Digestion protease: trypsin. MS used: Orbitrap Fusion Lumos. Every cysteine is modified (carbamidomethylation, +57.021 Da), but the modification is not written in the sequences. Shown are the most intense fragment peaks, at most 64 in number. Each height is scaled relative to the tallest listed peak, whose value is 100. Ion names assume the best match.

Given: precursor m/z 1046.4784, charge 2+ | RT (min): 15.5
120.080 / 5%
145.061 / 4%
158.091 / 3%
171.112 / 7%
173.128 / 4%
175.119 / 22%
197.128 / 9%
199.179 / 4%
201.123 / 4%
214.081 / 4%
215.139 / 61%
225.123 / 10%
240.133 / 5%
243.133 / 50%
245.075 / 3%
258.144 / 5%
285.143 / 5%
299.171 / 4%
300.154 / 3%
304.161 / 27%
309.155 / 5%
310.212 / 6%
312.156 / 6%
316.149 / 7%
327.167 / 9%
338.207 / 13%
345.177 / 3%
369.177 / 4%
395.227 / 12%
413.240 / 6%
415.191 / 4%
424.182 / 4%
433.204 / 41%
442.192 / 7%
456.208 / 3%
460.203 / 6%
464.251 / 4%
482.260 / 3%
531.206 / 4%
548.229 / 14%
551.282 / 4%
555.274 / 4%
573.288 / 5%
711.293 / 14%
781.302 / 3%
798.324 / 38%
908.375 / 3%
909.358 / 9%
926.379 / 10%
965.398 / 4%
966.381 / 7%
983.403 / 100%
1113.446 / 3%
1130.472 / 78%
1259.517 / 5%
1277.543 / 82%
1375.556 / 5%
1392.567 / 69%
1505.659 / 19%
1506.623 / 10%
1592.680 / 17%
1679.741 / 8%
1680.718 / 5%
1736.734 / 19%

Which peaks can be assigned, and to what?
175.119	y1
304.161	y2
433.204	y3
548.229	y4
711.293	y5
798.324	y6
926.379	y7
983.403	y8
1130.472	y9
1277.543	y10
1392.567	y11
1505.659	y12
1592.680	y13
1736.734	y15
243.133	b2
413.240	b4
158.091	y1-NH3
415.191	y3-H2O
531.206	y4-NH3
781.302	y6-NH3
908.375	y7-H2O
909.358	y7-NH3
965.398	y8-H2O
966.381	y8-NH3
1113.446	y9-NH3
225.123	b2-H2O
338.207	b3-H2O
395.227	b4-H2O
482.260	b5-H2O
215.139	a2
145.061	GS internal
171.112	IG internal
173.128	SL-CO internal
201.123	SL internal
240.133	IGS-H2O internal
245.075	DE internal
258.144	IGS internal
316.149	SLD internal
345.177	IGSS internal
120.080	imm. F

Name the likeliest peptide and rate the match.
ELIGSSLDFFGQSYDEER
ID confidence: confident

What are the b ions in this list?
b2 and b4.

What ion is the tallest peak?
mz=983.403; ion=y8; description=the last 8 residues (GQSYDEER), charge 1+

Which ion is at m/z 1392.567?
m/z 1392.567 is identified as y11, representing the last 11 residues (DFFGQSYDEER), charge 1+.